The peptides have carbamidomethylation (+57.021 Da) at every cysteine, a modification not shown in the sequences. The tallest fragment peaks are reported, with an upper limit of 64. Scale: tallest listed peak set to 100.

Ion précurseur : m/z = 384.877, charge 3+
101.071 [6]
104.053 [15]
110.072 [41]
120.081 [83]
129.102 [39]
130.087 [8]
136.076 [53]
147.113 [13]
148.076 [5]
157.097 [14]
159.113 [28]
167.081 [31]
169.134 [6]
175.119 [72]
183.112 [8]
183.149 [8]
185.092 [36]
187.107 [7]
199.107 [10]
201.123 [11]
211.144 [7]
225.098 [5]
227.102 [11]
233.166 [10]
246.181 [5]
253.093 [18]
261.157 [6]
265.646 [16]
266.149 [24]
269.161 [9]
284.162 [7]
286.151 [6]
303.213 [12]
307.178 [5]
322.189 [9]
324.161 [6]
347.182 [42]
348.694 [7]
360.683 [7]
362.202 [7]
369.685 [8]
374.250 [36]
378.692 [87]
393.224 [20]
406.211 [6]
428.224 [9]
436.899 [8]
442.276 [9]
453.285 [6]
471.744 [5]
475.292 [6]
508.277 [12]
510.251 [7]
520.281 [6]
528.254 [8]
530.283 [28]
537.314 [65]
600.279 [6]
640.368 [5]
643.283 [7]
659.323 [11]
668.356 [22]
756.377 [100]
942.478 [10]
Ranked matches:
1. IPSVPEHAFR (very strong)
Mods: none; Monoisotopic mass: 1151.6087 Da; Taxon: Mus musculus; Observed mass: 1151.609 Da; Order not shown by the fragments: none
Peak annotations: 756.377 (y6), 378.692 (y6++), 120.081 (imm. F), 175.119 (y1), 347.182 (y9+++), 110.072 (imm. H), 185.092 (internal PS), 167.081 (internal PS-H2O), 530.283 (y4), 159.113 (internal SV-CO), 266.149 (internal PSV-H2O), 393.224 (y3), 265.646 (y4++), 157.097 (internal PS-CO), 659.323 (y5), 227.102 (internal PE), 199.107 (internal PE-CO), 942.478 (y8), 428.224 (y7++), 322.189 (y2), 183.149 (a2), 369.685 (y6-H2O++), 284.162 (internal PSV), 187.107 (internal SV), 211.144 (b2), 471.744 (y8++)

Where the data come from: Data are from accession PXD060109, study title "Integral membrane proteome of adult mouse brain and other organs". The biological material was derived from Mus musculus. Recorded for this sample: genotype: wild type; material: forebrain; extract: integral membrane fraction (carbonate-extracted); time: adult. Cleaved with trypsin.